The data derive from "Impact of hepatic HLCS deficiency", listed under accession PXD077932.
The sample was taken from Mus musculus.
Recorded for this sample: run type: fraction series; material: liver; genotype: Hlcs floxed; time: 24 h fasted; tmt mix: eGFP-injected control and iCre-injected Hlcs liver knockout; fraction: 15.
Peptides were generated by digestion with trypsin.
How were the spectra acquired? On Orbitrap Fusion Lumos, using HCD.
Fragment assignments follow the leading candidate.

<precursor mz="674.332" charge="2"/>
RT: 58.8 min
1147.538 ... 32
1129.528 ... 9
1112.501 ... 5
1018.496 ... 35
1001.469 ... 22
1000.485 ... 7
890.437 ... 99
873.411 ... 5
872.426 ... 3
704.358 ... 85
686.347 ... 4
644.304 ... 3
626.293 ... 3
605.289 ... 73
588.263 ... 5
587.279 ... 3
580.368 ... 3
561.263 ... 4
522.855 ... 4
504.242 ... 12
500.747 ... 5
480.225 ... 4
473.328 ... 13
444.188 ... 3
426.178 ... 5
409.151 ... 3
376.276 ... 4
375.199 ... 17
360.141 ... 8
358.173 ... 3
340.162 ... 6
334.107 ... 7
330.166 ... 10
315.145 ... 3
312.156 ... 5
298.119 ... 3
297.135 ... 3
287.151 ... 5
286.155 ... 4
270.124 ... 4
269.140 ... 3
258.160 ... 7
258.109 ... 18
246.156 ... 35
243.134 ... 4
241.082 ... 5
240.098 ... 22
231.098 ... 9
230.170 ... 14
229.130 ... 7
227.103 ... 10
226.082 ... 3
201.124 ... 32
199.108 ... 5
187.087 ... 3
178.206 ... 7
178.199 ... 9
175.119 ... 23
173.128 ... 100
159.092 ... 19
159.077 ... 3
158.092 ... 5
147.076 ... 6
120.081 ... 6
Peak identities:
y1 +R: 175.119
y2 +A: 246.156
y3 +E: 375.199
y4 +E: 504.242
y5 +T: 605.289
y6 +V: 704.358
y7 +W: 890.437
y8 +Q: 1018.496
y9 +E: 1147.538
b2 +SL: 201.124
b3 +E: 330.166
b5 +QW: 644.304
y1-NH3: 158.092
y2-NH3: 229.130
y3-NH3: 358.173
y5-H2O: 587.279
y5-NH3: 588.263
y6-H2O: 686.347
y7-H2O: 872.426
y7-NH3: 873.411
y8-H2O: 1000.485
y8-NH3: 1001.469
y8-H2O++: 500.747
y9-H2O: 1129.528
b3-H2O: 312.156
b5-H2O: 626.293
a2: 173.128
internal-TE: 231.098
internal-EQ-H2O: 240.098
internal-LE: 243.134
internal-EQ: 258.109
internal-WV-CO: 258.160
internal-WV: 286.155
internal-QW-CO: 287.151
internal-QW: 315.145
internal-TEE: 360.141
internal-EQW-H2O: 426.178
internal-EQW: 444.188
imm. W: 159.092
Best hit: SLEQWVTEEAR
Confidence in the match: 99%
Mods: none; Molecular formula: C58H90N16O21; Bond coverage: 9 of 10; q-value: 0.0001; Protein match: Cytochrome P450 (Cyp2d22, Q9JKY7); Protein's organism: Mus musculus; Measured neutral mass: 1346.649 Da; Residues the ladder does not order: S1-L2